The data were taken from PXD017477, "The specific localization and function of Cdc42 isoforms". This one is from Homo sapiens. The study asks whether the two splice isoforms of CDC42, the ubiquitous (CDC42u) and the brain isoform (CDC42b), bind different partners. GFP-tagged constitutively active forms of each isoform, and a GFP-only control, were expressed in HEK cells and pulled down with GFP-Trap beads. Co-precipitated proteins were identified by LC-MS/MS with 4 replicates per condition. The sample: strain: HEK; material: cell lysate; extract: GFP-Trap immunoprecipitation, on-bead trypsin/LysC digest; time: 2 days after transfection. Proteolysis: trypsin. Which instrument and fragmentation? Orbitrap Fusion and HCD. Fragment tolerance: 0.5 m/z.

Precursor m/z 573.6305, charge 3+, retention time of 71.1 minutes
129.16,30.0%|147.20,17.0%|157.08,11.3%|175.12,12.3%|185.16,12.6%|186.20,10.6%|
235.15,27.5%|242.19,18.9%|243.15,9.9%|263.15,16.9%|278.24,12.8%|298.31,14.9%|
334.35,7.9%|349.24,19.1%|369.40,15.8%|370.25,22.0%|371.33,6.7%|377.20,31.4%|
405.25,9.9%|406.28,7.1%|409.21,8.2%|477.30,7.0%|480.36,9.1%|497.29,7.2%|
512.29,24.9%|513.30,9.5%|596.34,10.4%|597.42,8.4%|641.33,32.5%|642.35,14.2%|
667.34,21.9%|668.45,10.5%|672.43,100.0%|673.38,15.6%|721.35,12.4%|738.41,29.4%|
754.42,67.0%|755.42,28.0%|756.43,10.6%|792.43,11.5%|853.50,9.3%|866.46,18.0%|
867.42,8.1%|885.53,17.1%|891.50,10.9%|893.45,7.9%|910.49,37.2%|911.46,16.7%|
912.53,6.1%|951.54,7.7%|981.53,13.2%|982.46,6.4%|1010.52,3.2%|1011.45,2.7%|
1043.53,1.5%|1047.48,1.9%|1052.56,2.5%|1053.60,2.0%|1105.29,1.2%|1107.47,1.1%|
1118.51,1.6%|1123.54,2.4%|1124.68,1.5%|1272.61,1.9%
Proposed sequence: LQQPEAAAGVLEYAMK
Assignment confidence: secure
Chemical formula: C76H123N19O24S
Monoisotopic mass: 1717.8709 Da
Precursor mass error: -0.7 ppm
Neutral mass: 1717.870 Da
Order not fixed by the main ion series: L1-Q2, P4-E5
Peaks accounted for: 754.42 y6, 910.49 y8, 641.33 y5, 129.16 y1-H2O, 738.41 b7, 755.42 y6 13C, 512.29 y4, 370.25 b3, 667.34 b6, 349.24 y3, 242.19 b2, 866.46 b9, 147.20 y1, 911.46 y8 13C, 642.35 y5 13C, 981.53 y9, 278.24 y2, 721.35 b7-NH3 or b14 2+, 175.12 y3 2+, 792.43 b8-NH3, 668.45 b6 13C, 596.34 b5, 405.25 b8 2+, 513.30 y4 13C, 853.50 y7, 867.42 b9 13C, 893.45 y8-NH3, 334.35 b6 2+, 371.33 b3 13C, 982.46 y9 13C, 1052.56 y10, 1123.54 y11, 1053.60 y10 13C, 1124.68 y11 13C